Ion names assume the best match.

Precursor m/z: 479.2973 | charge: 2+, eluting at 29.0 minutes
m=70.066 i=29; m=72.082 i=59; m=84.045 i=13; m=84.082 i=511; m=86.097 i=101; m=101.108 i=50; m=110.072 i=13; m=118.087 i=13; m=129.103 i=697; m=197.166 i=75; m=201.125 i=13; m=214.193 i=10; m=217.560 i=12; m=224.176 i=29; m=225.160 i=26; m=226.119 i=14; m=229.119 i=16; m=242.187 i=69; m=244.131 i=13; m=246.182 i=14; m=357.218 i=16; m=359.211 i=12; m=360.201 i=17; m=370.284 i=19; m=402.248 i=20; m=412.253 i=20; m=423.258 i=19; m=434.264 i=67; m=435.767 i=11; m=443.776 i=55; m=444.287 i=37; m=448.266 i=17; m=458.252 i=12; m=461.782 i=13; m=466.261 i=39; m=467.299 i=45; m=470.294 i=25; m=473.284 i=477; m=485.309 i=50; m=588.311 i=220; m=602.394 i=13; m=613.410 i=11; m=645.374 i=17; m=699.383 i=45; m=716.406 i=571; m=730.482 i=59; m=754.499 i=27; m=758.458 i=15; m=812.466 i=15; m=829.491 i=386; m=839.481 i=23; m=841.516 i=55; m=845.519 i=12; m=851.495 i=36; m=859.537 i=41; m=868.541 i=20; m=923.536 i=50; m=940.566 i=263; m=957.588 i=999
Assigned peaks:
y3 360.201
y4 473.284
y5 588.311
y6 716.406
y7 829.491
b2 242.187
b3 370.284
b4 485.309
b6 754.499
b7 868.541
y6-NH3 699.383
y7-NH3 812.466
b2-H2O 224.176
b2-NH3 225.160
b4-H2O 467.299
a1 101.108
a2 214.193
precursor-H2O++ 470.294
precursor 957.588
Imm-K-NH3 84.082
Imm-L/I 86.097
Candidates, best first: {"KLKDIRNA": "firm, 99%"}
PTMs: none | Bonds covered: 7 of 7 | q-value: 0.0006 | From protein: mRNA turnover protein 4 homolog (MRTO4, Q9UKD2) | Location: 52-59 | Observed mass: 956.580 Da

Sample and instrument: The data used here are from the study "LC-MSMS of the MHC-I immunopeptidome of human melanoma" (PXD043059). The sample under study is from Homo sapiens. Recorded for this sample: extract: MHC class I immunoprecipitated peptides. Enzyme: none (no digestion step). Recorded on orbitrap.